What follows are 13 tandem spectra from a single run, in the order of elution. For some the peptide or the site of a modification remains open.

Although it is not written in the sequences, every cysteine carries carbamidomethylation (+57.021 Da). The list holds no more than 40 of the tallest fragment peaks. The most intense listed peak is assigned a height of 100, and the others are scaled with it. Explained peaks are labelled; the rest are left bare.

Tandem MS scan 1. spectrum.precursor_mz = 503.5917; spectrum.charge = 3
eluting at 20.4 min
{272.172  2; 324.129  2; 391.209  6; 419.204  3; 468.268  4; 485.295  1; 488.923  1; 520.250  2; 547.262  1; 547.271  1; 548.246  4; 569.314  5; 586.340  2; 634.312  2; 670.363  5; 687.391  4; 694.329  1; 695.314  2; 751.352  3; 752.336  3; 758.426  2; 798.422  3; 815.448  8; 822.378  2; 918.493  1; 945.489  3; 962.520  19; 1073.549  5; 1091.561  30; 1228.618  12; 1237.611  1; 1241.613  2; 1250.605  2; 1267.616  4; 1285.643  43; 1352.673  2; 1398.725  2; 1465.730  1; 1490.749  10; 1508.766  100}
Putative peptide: none found

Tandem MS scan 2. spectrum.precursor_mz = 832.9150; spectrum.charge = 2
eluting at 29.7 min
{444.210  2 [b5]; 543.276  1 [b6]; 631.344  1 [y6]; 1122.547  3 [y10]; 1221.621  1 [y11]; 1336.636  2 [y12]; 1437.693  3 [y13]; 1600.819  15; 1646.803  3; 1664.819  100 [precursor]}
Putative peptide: AGVTDVSKEM[Oxidation]GGIQEK
Confidence: 0.90
Modified residues: oxidation on M10
Formula: C68H117N19O27S
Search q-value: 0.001
From protein: PorT family protein (D1632_11095, A0A3M7LBI4)
Protein's organism: Chryseobacterium nematophagum

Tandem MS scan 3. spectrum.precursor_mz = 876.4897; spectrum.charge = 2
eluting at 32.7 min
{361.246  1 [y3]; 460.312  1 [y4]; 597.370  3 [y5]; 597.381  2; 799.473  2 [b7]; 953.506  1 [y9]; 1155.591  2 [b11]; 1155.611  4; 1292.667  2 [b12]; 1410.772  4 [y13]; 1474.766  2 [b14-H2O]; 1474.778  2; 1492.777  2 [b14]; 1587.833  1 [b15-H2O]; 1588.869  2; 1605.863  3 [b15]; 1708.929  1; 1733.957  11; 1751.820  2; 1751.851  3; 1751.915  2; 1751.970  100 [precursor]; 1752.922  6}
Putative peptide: LLN[Deamidated]SITRPGSDHVTLK
Confidence: 0.85
Could also be: other - 0.15
Modified residues: deamidation on N3
Formula: C76H130N22O25
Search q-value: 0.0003

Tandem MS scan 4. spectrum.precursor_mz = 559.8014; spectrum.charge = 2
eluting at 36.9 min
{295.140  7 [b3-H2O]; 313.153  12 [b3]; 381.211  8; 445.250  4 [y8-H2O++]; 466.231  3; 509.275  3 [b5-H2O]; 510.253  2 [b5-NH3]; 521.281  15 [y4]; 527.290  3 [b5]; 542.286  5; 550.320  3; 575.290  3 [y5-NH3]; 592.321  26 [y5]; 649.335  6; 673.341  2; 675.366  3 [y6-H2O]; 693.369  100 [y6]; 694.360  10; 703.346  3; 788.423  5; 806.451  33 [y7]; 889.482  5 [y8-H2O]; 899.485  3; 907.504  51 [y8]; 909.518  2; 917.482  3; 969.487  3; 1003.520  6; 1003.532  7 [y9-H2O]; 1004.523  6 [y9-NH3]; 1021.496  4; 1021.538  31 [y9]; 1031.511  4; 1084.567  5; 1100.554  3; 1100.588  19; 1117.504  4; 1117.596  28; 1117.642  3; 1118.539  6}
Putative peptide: PNTITAAQFR
Confidence: 0.99
Modified residues: none
Formula: C49H79N15O15
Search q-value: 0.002

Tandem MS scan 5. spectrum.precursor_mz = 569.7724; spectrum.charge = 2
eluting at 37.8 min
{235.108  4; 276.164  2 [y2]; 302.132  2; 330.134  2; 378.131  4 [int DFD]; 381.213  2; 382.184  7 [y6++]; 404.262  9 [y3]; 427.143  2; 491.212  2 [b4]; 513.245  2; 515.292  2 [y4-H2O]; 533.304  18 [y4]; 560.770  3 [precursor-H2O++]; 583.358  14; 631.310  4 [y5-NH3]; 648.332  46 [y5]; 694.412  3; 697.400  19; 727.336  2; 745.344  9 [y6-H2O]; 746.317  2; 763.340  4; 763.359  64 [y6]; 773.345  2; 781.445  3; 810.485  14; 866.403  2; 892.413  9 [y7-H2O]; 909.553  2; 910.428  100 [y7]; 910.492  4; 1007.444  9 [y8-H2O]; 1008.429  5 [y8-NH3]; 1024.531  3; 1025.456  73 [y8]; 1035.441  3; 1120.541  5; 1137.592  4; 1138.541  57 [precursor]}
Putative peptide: LDFDDEKTR
Confidence: 0.99
Modified residues: none
Formula: C48H75N13O19
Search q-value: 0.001
From protein: Small ribosomal subunit protein bS1 (D1631_12990, A0A3M7L991)
Protein's organism: Chryseobacterium nematophagum

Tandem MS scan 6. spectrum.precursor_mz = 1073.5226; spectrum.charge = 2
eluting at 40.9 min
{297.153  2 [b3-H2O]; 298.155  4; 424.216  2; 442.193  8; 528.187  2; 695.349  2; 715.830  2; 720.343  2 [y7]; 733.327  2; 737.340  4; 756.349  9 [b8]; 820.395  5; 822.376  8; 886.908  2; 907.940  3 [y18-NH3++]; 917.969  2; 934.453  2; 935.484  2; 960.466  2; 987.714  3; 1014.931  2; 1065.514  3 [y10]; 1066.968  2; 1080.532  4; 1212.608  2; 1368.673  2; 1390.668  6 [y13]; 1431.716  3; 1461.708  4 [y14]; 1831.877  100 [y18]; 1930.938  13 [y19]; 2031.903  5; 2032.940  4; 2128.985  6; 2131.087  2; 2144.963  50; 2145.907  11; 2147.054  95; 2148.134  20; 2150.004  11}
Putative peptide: NTVPGSQ[Deamidated]APDLMITDSNGSIK
Confidence: 0.85
Could also be: other - 0.15
Modified residues: deamidation on Q7
Formula: C89H148N24O35S
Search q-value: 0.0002

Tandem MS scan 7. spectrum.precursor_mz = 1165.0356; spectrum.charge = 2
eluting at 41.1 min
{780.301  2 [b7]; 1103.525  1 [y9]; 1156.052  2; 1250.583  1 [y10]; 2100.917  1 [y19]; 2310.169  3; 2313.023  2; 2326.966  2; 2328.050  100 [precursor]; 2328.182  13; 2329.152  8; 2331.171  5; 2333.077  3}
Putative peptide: NLGCYGDGGAIFTNNDYLAHR with an M+1 precursor
Confidence: 0.60
Could also be: other - 0.40

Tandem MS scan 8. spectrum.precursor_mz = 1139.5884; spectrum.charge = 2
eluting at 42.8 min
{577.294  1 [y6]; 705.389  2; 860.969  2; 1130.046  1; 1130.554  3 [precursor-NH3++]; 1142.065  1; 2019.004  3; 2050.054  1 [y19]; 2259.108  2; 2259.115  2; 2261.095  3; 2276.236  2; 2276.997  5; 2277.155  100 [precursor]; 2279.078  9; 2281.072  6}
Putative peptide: NITDDKPFVNNMIVVGASTNK with an M+1 precursor
Confidence: 0.55
Could also be: other - 0.45

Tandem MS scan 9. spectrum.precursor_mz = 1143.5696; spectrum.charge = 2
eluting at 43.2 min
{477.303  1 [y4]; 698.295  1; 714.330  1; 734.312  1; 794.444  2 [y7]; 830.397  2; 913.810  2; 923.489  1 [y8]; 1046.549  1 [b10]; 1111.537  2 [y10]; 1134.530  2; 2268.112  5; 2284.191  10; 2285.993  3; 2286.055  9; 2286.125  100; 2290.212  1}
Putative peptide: TTVTDNTLSLQGMEVSMTTKK with an M+1 precursor
Confidence: 0.45
Could also be: TTVTDN[Deamidated]TLSLQGMEVSMTTKK - 0.20; TTVTDNTLSLQ[Deamidated]GMEVSMTTKK - 0.20; other - 0.15

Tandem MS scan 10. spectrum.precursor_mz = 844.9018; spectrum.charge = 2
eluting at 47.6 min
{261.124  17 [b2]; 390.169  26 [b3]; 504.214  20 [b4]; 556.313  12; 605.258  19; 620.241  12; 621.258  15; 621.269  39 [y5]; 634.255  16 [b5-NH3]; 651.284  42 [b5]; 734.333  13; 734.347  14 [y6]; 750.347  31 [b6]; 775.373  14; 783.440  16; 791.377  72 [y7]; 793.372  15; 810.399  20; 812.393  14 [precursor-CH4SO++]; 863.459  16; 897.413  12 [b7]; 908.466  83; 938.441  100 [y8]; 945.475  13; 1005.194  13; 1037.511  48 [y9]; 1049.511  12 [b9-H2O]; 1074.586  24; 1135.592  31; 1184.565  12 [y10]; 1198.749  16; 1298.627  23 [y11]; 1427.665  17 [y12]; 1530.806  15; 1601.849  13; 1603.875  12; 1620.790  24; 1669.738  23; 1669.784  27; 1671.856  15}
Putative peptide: M[Oxidation]LENFVFGICNAEK with an M+1 precursor
Confidence: 0.99
Modified residues: oxidation on M1
Formula: C74H114N18O23S2
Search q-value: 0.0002
From protein: GMP synthase [glutamine-hydrolyzing] (guaA, A0A3M7LCH9)
Protein's organism: Chryseobacterium nematophagum

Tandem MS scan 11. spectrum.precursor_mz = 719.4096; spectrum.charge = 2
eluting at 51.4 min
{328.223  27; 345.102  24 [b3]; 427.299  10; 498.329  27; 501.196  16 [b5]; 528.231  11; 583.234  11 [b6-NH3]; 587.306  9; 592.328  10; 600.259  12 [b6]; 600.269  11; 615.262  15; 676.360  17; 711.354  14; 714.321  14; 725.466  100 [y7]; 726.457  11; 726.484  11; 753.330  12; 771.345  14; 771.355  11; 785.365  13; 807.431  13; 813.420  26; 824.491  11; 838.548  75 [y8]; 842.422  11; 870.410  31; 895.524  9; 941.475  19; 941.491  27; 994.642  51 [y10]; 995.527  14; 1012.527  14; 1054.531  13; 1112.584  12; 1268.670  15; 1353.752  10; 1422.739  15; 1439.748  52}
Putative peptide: NN[Deamidated]DVGVIPVAALVR
Confidence: 0.60
Could also be: N[Deamidated]NDVGVIPVAALVR - 0.25
The site of the modification is ambiguous.

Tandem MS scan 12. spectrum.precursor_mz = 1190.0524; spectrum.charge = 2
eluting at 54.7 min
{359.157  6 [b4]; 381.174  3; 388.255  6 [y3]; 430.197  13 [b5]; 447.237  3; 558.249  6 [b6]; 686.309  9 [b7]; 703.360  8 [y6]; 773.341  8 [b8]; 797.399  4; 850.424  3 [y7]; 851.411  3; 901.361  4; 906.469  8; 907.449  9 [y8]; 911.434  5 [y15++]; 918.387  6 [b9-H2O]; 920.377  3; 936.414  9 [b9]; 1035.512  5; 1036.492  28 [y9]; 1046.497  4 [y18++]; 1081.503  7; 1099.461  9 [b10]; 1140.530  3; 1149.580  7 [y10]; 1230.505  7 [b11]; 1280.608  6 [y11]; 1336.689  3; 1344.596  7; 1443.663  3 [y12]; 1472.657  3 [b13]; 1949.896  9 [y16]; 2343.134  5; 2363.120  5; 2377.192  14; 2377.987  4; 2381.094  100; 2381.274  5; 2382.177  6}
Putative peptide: TDAAAQQSYYMIEGFN[Deamidated]EALQK
Confidence: 0.85
Could also be: TDAAAQQSYYMIEGFNEALQ[Deamidated]K - 0.05
The site of the modification is ambiguous.
Modified residues: deamidation on N16
Formula: C104H155N25O37S
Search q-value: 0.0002
From protein: Uncharacterized protein (D1632_15750, A0A3M7LAF3)
Protein's organism: Chryseobacterium nematophagum

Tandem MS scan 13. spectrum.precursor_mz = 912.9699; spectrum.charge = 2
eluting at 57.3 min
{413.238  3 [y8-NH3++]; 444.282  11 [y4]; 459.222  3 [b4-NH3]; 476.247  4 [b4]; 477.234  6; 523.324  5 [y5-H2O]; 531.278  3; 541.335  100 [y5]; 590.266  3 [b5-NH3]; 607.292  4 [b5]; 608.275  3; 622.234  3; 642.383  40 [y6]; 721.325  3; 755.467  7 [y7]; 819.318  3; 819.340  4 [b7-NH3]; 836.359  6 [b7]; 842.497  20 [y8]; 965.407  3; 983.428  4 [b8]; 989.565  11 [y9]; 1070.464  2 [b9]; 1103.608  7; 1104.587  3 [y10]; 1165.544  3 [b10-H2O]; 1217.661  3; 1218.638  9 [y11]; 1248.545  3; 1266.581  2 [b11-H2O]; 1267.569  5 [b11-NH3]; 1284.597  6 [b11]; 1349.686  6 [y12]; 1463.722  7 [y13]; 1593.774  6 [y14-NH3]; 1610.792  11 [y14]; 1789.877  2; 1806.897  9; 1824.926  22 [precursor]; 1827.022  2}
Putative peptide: TLFNMNN[Deamidated]FSITPPLSK
Confidence: 0.65
Could also be: TLFNMN[Deamidated]NFSITPPLSK - 0.35
The site of the modification is ambiguous.

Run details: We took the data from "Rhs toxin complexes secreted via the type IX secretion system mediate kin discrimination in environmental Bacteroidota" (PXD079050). The sample was sourced from Chryseobacterium nematophagum. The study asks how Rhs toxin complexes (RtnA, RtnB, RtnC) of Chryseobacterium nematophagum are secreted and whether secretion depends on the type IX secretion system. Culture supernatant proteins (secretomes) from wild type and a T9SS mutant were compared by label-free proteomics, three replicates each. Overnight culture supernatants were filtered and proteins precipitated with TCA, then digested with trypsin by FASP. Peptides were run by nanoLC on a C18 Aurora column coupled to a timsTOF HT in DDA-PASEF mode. Enzyme used for proteolysis: trypsin. Spectra were acquired on timsTOF HT.